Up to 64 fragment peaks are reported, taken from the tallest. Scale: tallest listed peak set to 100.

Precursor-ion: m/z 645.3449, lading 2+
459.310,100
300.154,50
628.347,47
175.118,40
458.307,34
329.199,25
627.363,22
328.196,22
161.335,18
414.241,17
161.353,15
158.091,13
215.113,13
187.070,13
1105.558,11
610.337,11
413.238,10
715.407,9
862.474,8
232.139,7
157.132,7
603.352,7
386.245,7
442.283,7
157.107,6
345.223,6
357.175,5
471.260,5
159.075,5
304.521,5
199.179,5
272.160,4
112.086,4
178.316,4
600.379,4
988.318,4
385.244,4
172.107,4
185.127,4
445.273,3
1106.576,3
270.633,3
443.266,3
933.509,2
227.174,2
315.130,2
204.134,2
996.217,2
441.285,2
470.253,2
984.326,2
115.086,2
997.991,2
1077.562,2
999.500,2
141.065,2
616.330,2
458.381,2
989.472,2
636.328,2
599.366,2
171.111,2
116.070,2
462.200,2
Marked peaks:
mz,ion
204.13,y2
445.27,y5
715.41,y8
862.47,y9
933.51,y10
1105.56,y12
185.13,b2
357.18,b4
157.13,a2
Candidates:
  ALGDAFAAQGALGK	90%
Precursor error: -1.8 ppm
Bond coverage: 6 of 13
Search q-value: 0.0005
Observed mass: 1288.675 Da

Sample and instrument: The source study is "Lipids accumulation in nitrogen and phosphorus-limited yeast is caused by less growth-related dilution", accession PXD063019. Species in the dataset: Yarrowia lipolytica and Rhodotorula toruloides. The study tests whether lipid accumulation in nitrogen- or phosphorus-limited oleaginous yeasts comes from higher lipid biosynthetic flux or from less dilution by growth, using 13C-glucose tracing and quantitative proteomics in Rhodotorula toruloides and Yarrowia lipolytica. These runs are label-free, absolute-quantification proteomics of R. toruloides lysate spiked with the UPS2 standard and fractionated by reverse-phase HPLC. Recorded for this sample: strain: IFO0880; material: cells; method: label-free data-dependent acquisition, Orbitrap Fusion Lumos. Digest: trypsin. Fragmentation was carried out by HCD.